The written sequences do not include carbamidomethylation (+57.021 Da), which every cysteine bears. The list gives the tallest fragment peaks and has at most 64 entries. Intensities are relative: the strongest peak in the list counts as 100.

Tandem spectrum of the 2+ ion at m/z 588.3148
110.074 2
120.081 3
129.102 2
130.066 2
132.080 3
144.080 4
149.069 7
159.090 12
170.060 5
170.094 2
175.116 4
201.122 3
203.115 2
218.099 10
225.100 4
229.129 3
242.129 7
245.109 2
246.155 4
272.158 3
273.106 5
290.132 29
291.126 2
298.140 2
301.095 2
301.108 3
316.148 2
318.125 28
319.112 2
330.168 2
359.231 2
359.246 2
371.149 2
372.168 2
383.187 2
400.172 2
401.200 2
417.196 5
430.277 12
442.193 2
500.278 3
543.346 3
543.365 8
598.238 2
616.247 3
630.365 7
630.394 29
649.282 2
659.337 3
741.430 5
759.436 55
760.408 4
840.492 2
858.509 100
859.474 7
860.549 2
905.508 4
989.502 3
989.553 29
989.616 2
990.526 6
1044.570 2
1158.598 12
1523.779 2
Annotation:
y1	175.116
y2	246.155
y3	359.246
y4	430.277
y5	543.365
y6	630.394
y7	759.436
y8	858.509
y9	989.553
b2	318.125
b3	417.196
y2-NH3	229.129
y7-H2O	741.430
y8-H2O	840.492
a2	290.132
SL internal	201.122
SLA internal	272.158
VES-H2O internal	298.140
VES internal	316.148
ESL internal	330.168
ESLA internal	401.200
imm W	159.090
Best hit: WMVESLAIAR (prob. 99%)
Mods: none | Calculated monoisotopic mass: 1174.6169 Da | Mass error: -1.5 ppm | Backbone bonds with an ion: 9 of 9 | Measured neutral mass: 1174.615 Da

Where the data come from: Species sampled: Schistosoma haematobium. Adult/egg ES from 72 h serum-free Basch culture, tegument by freeze/thaw/vortex, SEA by urea/SDS lysis; OFFGEL fractionation (24 fractions) or in-solution trypsin digest; C18 nanoLC, TripleTOF 5600 DDA (IDA, top 20). Digestion enzyme: trypsin. Instrument | TripleTOF 5600.